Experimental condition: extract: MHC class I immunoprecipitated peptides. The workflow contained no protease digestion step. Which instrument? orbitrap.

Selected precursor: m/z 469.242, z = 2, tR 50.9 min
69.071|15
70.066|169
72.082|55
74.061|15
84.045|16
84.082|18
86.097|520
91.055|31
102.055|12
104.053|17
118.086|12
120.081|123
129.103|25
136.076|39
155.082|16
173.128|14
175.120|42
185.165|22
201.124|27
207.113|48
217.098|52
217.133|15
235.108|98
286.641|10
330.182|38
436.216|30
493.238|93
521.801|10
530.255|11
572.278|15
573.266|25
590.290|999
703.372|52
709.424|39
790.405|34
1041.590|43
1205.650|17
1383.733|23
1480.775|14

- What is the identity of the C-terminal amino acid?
  R, arginine.

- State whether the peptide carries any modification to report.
  No, there is none to report.

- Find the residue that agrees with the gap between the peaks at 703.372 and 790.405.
  Gap: 87.033 | Match: serine (S) | Residue mass: 87.032

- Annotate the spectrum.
  590.290: y6; 86.097: imm. L/I; 70.066: imm. P; 120.081: imm. F; 235.108: b2; 493.238: y5; 217.098: b2-H2O; 703.372: y7; 207.113: a2; 175.120: y1; 330.182: b3-H2O; 790.405: y8; 436.216: y4; 201.124: SI internal; 573.266: y6-NH3; 155.082: PG internal; 572.278: y6-H2O; 173.128: SI-CO internal; 286.641: y6-H2O^2

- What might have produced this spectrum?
  FSIPGSSSR - 99%

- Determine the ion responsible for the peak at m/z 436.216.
  m/z 436.216 corresponds to y4, i.e. the last 4 residues (SSSR), charge 1+.

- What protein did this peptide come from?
  Inositol 1,4,5-trisphosphate-gated calcium channel ITPR3 (ITPR3, Q14573), residues 1833 to 1841.